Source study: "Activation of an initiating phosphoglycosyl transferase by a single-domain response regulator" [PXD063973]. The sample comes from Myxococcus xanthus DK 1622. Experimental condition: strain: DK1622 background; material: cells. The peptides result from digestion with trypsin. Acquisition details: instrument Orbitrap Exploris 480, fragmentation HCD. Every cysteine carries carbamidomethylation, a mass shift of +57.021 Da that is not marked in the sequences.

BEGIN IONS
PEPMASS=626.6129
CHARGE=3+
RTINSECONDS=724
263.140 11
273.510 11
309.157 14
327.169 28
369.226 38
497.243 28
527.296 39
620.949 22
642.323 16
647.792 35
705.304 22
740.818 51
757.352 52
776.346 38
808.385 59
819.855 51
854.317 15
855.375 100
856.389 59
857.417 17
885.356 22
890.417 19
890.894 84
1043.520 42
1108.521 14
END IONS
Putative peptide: PAASAADDADHVDDSAPPR
Match confidence: 0.99
Alternative assignments: none close
Mods: none | Chemical formula: C76H116N24O32 | Bond coverage: 12 of 18 | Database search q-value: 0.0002 | Source protein: Uncharacterized protein (MXAN_0050, Q1DG90) | Protein positions: 46-64 | Species: Myxococcus xanthus | Residues the ladder does not order: D8-D10, H11-V12, S15-A16, P17-R19
Labelled peaks: 369.226 is y3 +PPR, 527.296 is y5 +SA, 642.323 is y6 +D, 757.352 is y7 +D, 497.243 is y9(2+) +HV, 647.792 is y12(2+) +DAD, 705.304 is y13(2+) +D, 740.818 is y14(2+) +A, 776.346 is y15(2+) +A, 819.855 is y16(2+) +S, 855.375 is y17(2+) +A, 890.894 is y18(2+) +A, 327.169 is b4, 885.356 is b10, 309.157 is b4-H2O